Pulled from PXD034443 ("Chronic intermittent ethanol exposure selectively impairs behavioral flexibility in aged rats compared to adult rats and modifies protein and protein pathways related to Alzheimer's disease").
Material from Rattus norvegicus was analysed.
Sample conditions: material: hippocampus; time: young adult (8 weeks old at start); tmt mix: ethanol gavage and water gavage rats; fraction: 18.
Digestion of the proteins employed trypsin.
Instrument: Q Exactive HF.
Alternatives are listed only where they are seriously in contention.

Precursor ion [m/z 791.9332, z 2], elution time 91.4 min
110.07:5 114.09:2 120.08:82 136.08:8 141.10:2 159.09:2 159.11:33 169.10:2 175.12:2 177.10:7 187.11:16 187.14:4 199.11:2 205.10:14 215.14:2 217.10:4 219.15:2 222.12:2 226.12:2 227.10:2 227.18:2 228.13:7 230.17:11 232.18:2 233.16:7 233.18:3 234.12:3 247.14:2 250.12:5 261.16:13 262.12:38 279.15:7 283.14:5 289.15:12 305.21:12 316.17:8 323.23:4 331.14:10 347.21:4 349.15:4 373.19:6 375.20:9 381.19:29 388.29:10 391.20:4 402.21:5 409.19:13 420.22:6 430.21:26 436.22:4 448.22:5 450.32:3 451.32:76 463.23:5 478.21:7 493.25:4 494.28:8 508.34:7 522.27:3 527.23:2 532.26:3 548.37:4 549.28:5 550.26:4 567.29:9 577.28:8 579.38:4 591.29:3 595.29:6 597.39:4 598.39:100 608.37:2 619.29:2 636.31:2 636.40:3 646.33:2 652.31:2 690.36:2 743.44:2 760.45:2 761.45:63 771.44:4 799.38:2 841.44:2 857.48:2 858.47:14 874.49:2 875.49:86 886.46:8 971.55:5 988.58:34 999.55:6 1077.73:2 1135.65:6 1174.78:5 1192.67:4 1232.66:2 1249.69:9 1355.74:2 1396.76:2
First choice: SVFGGFINYFK(+304.21), confident
Modifications: a TMTpro tag on K11; Calculated mass: 1581.8516 Da; Error: +0.2 ppm; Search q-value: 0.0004; Organism: Rattus norvegicus; Measured neutral mass: 1581.852 Da; Stretches of unproven order: S1-V2
Annotated peaks:
120.08 → F immonium
136.08 → Y immonium
159.11 → a(2)
169.10 → b(2)-H2O
177.10 → internal FG-CO
187.11 → b(2)
205.10 → internal FG
219.15 → internal VF-CO
228.13 → internal IN
233.16 → internal FI-CO
247.14 → internal VF
261.16 → internal FI
262.12 → internal FGG
305.21 → cleaved tag
316.17 → b(3)-H2O
373.19 → b(4)-H2O
375.20 → internal FIN
391.20 → b(4)
409.19 → internal FGGF
420.22 → a(5)
430.21 → b(5)-H2O
448.22 → b(5)
451.32 → y(1)
567.29 → a(6)
577.28 → b(6)-H2O
595.29 → b(6)
598.39 → y(2)
690.36 → b(7)-H2O
743.44 → y(3)-H2O
761.45 → y(3)
857.48 → y(4)-H2O
858.47 → y(4)-NH3
875.49 → y(4)
971.55 → y(5)-NH3
988.58 → y(5)
1135.65 → y(6)
1192.67 → y(7)
1232.66 → y(8)-NH3
1249.69 → y(8)
1396.76 → y(9)